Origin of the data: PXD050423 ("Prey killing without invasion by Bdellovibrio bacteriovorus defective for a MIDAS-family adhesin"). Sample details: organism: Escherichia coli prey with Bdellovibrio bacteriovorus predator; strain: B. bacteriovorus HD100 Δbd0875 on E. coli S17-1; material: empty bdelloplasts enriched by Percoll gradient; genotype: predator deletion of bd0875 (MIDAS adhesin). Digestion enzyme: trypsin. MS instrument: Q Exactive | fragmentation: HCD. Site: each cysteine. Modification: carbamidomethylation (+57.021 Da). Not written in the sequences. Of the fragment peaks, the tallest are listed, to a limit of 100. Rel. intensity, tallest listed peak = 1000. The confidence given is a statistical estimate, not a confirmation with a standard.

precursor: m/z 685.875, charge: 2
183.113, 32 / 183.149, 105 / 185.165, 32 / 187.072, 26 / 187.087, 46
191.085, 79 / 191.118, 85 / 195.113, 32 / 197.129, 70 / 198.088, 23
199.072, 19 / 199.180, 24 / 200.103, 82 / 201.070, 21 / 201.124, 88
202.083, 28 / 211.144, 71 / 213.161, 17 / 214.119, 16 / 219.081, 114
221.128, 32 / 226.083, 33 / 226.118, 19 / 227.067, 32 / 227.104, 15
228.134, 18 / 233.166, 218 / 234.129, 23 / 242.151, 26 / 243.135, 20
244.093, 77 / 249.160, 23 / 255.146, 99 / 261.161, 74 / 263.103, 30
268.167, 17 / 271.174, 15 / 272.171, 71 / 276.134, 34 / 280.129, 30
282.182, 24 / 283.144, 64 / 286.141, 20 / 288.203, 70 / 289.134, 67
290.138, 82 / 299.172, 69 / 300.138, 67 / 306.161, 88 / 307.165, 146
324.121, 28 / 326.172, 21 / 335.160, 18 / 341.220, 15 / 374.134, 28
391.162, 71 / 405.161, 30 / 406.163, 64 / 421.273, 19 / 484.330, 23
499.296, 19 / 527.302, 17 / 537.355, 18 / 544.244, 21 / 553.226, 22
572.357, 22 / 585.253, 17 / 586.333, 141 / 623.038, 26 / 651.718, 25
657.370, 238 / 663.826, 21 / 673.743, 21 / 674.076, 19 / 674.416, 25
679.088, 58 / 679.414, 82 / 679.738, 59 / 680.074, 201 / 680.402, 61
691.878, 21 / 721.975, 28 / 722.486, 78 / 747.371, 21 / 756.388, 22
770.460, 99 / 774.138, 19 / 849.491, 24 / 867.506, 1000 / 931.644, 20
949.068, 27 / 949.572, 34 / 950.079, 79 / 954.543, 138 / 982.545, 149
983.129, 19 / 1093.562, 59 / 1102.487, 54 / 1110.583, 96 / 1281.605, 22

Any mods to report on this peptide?
No, none to report.

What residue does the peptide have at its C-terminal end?
Arginine (R).

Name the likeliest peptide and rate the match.
IFQDPLASLNPR
Estimated probability: 99%

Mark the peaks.
y8 at 867.506, y6 at 657.370, a2 at 233.166, y9 at 982.545, y5 at 586.333, y7 at 770.460, y2-NH3 at 255.146, y10 at 1110.583, b2 at 261.161, internal FQD at 391.162, y2 at 272.171, y10-NH3 at 1093.562, internal PLA at 282.182, y8-H2O at 849.491, internal DPL at 326.172, y4 at 499.296